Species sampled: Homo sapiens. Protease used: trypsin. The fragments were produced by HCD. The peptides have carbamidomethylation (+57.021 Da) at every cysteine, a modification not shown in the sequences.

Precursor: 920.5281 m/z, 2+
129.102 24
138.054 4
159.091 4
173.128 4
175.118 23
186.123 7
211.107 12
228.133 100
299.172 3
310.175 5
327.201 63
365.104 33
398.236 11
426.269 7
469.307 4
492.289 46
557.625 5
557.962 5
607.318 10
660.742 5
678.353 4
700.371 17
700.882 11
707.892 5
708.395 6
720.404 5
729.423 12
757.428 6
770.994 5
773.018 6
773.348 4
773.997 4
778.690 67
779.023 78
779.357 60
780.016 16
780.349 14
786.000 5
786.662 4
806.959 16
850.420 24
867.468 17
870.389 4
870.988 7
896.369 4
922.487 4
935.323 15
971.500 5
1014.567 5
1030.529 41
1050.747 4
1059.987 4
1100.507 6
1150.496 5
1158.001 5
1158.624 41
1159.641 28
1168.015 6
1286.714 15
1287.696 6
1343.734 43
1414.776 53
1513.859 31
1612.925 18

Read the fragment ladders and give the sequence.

The precursor sits at m/z 920.5281 with charge 2+, so the neutral mass is 1839.042 Da.

Stepping through the y ions from the C-terminus, beginning from water plus a proton (19.018):
y1 175.118: +156.100 = R
y(n) 492.289: +317.171 = a stretch of undetermined residues
y(n) 607.318: +115.029 = D
y(n) 720.404: +113.086 = L/I
y(n) 867.468: +147.064 = F
y(n) 1030.529: +163.061 = Y
y(n) 1158.624: +128.095 = K
y(n) 1286.714: +128.090 = K
y(n) 1343.734: +57.020 = G
y(n) 1414.776: +71.042 = A
y(n) 1612.925: +198.149 = tentatively V + V
From: last y ion; to: whole peptide (MH+); difference: 227.12 = a gap consistent with A + R, or L/I + N, or Q + V

b series, reading in from the N-terminus, initial value a proton (1.007):
b2 228.133: +227.126 = a gap consistent with A + R, or L/I + N, or Q + V
b3 327.201: +99.068 = V
b4 426.269: +99.068 = V

Result: (227.126 Da)VVAGKKYFLD(317.171 Da)R, incomplete where a mass is shown. Read L as L or I.

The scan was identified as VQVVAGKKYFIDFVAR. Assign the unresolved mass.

227.126 Da is VQ, whose residues add up to 227.127.
317.171 Da is FVA, whose residues add up to 317.174.
The peptide's calculated mass is 1839.041 Da.

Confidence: secure, 99%
Peak assignments:
m/z 175.118: y1
m/z 492.289: y4
m/z 607.318: y5
m/z 720.404: y6
m/z 867.468: y7
m/z 1030.529: y8
m/z 1158.624: y9
m/z 1286.714: y10
m/z 1343.734: y11
m/z 1414.776: y12
m/z 707.892: y12 2+
m/z 757.428: y13 2+
m/z 1612.925: y14
m/z 806.959: y14 2+
m/z 870.988: y15 2+
m/z 228.133: b2
m/z 327.201: b3
m/z 426.269: b4
m/z 211.107: b2-NH3
m/z 310.175: b3-NH3
m/z 186.123: GK internal
m/z 398.236: QVVA internal
m/z 708.395: y12 2+ 13C